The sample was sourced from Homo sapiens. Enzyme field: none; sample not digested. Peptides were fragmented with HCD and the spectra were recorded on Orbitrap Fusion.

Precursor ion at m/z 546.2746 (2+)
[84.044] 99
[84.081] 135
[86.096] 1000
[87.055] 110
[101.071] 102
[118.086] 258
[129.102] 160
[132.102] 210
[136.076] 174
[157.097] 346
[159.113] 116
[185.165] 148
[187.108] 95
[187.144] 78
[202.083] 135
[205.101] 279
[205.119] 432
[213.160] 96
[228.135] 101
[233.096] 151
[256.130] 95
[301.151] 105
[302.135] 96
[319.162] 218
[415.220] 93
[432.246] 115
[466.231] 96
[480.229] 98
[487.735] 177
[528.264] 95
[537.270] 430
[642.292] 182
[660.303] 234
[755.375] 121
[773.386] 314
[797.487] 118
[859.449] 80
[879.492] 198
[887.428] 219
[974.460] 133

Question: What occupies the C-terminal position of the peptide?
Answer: Valine (V).

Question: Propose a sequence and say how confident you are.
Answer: TMGPSSVINSV
Confidence in the match: confident, 99%
Lower-ranked matches: n/a

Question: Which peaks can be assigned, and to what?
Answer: 86.096 is imm L/I | 205.119 is y2 | 537.270 is precursor-H2O++ | 773.386 is b8 | 205.101 is a2 | 118.086 is y1 | 660.303 is b7 | 887.428 is b9 | 319.162 is y3 | 642.292 is b7-H2O | 233.096 is b2 | 185.165 is int. VI-CO | 202.083 is int. NS | 974.460 is b10 | 755.375 is b8-H2O | 432.246 is y4 | 87.055 is imm N | 301.151 is y3-H2O | 228.135 is int. IN | 213.160 is int. VI | 302.135 is y3-NH3 | 187.108 is y2-H2O | 415.220 is y4-NH3 | 859.449 is y9